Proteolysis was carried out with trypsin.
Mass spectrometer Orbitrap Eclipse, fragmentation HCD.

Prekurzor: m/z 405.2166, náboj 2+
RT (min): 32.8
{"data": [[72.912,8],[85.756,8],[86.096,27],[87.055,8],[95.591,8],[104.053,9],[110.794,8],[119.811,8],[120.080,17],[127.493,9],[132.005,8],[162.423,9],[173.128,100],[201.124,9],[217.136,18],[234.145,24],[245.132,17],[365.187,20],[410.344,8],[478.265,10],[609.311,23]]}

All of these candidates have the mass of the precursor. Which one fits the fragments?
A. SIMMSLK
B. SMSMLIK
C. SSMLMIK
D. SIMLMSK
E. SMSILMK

Answer: D, SIMLMSK.

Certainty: 98%
Fragment annotation:
L/I immonium 86.10
M immonium 104.05
a2 173.13
b2 201.12
internal-IM-CO 217.14
y2 234.15
internal-IM 245.13
y3 365.19
y4 478.27
y5 609.31